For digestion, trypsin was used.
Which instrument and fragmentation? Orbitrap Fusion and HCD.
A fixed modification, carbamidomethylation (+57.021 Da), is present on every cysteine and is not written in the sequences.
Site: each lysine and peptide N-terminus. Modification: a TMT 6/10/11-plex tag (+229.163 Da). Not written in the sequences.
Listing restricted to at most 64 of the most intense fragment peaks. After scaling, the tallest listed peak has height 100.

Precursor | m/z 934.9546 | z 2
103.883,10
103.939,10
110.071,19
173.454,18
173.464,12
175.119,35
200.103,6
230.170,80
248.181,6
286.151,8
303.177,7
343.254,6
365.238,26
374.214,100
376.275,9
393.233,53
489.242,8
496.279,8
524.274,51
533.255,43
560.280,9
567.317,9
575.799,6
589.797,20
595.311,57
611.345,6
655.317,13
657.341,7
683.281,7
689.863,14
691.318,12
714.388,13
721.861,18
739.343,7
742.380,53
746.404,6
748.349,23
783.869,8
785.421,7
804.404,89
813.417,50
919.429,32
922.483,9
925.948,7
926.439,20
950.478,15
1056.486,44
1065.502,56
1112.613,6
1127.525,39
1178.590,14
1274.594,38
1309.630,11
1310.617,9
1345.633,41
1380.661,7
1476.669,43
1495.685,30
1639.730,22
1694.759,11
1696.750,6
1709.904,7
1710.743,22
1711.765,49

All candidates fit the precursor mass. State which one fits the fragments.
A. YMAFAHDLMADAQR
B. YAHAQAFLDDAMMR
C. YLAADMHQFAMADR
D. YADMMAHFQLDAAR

YMAFAHDLMADAQR, choice A. The matched b and y ions number 29 for A, 4 for B, 4 for C and 4 for D.

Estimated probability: 99%
Identified fragments: 175.119 is y1, 303.177 is y2, 374.214 is y3, 489.242 is y4, 560.280 is y5, 691.318 is y6, 804.404 is y7, 919.429 is y8, 1056.486 is y9, 1127.525 is y10, 1274.594 is y11, 1345.633 is y12, 1476.669 is y13, 393.233 is b1, 524.274 is b2, 595.311 is b3, 742.380 is b4, 813.417 is b5, 950.478 is b6, 1065.502 is b7, 533.255 is b7++, 1178.590 is b8, 589.797 is b8++, 1309.630 is b9, 655.317 is b9++, 1380.661 is b10, 1495.685 is b11, 748.349 is b11++, 783.869 is b12++, 286.151 is y2-NH3, 739.343 is b11-H2O++, 365.238 is a1, 496.279 is a2, 567.317 is a3, 714.388 is a4, 785.421 is a5, 922.483 is a6, 925.948 is p-H2O++, 926.439 is p-NH3++, 200.103 is internal-AQ, 110.071 is imm. H, 230.170 is whole tag